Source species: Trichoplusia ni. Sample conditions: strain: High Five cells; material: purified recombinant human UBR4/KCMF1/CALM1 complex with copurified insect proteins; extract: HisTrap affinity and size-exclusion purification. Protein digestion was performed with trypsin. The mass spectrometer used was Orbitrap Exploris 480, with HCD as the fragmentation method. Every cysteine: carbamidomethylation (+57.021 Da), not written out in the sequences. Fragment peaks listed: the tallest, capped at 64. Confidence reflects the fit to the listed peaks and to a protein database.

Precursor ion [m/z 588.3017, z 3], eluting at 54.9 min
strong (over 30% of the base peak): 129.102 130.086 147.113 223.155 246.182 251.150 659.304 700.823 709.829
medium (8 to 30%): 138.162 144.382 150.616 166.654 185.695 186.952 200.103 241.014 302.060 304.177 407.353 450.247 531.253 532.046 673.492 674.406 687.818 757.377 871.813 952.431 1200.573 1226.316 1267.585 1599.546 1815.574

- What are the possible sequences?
  HLAQLCDNHLDTVVK
Probability correct: 99%
Close rivals: none close

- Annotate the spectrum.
  129.102 [y1-H2O], 130.086 [y1-NH3], 147.113 [y1], 200.103 [internal AQ], 223.155 [a2], 246.182 [y2], 251.150 [b2], 304.177 [b3-H2O], 450.247 [b4], 659.304 [b11++], 674.406 [y6], 700.823 [b12-H2O++], 709.829 [b12++], 952.431 [b8], 1200.573 [y10]